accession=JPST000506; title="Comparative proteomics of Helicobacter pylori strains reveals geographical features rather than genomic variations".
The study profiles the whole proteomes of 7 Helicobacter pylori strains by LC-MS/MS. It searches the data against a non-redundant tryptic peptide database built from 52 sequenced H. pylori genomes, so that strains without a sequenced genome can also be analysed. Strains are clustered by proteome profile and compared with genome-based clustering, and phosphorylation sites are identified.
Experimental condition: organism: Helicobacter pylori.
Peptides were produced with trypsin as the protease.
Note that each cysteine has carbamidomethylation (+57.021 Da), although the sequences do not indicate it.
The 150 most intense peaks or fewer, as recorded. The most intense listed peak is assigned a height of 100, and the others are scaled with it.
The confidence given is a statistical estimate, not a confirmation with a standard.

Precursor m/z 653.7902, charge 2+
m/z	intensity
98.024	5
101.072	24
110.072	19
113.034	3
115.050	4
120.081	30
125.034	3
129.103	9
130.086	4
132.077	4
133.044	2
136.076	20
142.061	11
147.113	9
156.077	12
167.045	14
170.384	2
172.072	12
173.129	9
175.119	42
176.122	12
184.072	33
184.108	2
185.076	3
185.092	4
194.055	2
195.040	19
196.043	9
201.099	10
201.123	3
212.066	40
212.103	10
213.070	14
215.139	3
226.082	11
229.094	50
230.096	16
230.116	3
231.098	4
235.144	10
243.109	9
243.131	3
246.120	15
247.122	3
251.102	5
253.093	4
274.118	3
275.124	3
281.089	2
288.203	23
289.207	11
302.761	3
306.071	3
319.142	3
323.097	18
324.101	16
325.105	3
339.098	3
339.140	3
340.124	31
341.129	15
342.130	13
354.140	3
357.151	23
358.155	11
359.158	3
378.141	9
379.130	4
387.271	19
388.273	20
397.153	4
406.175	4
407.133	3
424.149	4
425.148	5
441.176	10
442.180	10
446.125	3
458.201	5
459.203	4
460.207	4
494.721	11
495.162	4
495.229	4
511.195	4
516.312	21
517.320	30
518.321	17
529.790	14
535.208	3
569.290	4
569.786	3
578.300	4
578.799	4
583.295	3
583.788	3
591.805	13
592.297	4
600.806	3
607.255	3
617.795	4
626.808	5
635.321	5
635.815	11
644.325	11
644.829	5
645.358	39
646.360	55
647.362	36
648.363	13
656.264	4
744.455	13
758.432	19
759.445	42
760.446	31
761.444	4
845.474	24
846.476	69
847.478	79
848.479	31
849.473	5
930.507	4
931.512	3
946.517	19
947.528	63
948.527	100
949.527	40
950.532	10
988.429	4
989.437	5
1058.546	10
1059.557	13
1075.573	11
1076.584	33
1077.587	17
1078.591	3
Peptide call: GNFPNELESYH (confidence 0.90)
Modifications: none
Molecular formula: C58H79N15O20
Theoretical neutral mass: 1305.5626 Da
Intensity explained: 7%
Neutral mass: 1305.566 Da
Order not fixed by the main ion series: G1-N2, P4-L7
Ion assignments: 110.072 = immonium H | 120.081 = immonium F | 136.076 = immonium Y | 156.077 = y1 | 172.072 = b2 | 319.142 = b3 | 406.175 = y3 | 494.721 = y8²⁺ | 535.208 = y4 | 988.429 = b9 | 989.437 = b9 13C